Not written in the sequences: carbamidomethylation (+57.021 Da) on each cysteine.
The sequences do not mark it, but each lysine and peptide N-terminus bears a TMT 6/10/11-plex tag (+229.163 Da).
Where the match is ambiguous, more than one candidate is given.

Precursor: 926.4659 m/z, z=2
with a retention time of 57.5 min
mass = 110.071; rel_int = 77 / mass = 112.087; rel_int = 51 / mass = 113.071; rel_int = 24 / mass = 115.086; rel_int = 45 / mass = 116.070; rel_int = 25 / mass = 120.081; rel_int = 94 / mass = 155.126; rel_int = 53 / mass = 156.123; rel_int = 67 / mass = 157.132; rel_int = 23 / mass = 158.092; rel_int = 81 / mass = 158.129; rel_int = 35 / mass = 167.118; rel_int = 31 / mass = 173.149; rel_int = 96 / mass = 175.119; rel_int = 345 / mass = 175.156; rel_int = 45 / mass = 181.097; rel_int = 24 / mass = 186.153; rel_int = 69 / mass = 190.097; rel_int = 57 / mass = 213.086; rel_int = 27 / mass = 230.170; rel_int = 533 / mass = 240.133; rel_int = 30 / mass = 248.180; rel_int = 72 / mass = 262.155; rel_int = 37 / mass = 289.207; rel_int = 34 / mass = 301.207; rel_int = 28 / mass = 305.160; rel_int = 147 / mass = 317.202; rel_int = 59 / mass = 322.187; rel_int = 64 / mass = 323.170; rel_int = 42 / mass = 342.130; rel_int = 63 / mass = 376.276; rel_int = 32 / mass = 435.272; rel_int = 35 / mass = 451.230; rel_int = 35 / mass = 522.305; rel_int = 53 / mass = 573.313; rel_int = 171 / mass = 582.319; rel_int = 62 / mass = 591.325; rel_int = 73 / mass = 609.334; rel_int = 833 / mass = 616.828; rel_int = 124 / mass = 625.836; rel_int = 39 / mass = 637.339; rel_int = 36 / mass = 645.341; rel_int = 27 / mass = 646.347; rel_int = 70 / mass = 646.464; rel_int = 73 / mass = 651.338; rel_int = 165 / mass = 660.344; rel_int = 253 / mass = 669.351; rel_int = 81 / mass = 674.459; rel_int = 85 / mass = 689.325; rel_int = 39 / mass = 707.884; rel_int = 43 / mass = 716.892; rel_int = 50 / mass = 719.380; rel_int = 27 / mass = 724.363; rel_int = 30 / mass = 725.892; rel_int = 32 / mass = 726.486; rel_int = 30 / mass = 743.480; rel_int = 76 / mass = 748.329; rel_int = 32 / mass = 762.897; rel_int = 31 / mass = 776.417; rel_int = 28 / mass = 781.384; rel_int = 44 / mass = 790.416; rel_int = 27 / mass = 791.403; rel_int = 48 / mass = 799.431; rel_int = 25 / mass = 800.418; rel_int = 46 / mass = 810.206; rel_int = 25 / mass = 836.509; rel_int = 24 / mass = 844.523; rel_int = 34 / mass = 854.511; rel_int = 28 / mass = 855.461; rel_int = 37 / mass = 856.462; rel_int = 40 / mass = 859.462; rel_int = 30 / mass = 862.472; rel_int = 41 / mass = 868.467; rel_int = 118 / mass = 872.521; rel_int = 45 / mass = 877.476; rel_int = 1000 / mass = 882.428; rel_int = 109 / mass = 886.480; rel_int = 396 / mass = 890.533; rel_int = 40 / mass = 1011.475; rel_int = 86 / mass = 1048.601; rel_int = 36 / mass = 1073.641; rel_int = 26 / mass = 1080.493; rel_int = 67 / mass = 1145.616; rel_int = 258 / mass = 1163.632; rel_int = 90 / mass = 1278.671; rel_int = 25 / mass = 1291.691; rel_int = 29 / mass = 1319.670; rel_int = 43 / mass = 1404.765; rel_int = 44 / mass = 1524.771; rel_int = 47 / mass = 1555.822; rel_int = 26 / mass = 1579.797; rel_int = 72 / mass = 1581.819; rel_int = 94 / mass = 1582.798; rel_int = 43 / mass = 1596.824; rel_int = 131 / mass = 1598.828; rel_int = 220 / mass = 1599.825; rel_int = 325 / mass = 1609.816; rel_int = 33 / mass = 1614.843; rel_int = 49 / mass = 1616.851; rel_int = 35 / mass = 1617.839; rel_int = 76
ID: SKS(ph)ETGDSSIFR
Conf.: 0.99
PTMs: phosphorylation on S3
Calculated mass: 1850.9181 Da
Cleavages seen: 11 of 11
From protein: Signal-induced proliferation-associated 1-like protein 1 (SIPA1L1, O43166)
Location: 286-297
Fragment assignments: precursor-98^2+ at 877.476, y5 at 609.334, tag ion at 230.170, y1 at 175.119, b7-98 at 1145.616, b9-98^2+ at 660.344, b7-98^2+ at 573.313, y2-17 at 305.160, b8-98^2+ at 616.828, y8 at 882.428, Imm-F at 120.081, y9 at 1011.475, b2 at 674.459, y1-17 at 158.092, b3-98 at 743.480, y5-18 at 591.325, a2 at 646.464, y10-98 at 1080.493, y2 at 322.187, b1 at 317.202, y4 at 522.305, Imm-R-17 at 112.087, b10-98^2+ at 716.892, b4-98 at 872.521, y7 at 781.384, y3 at 435.272, a1 at 289.207, y6 at 724.363, y11-98^2+ at 719.380, b11-98^2+ at 790.416

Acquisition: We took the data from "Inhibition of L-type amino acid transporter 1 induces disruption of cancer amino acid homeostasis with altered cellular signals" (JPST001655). Taxonomy: Homo sapiens. Tryptic phosphopeptides enriched by Fe(III)-IMAC, TMT 10-plex labeled, mixed, high pH C18 fractionated; nano LC-MS/MS on Q Exactive, MS2-based TMT quantitation. Experimental condition: material: biliary tract cancer cells; strain: KKU-100; time: 15 min; extract: Fe(III)-IMAC phosphopeptide enrichment. Proteins were proteolysed with trypsin. Source instrument: Q Exactive.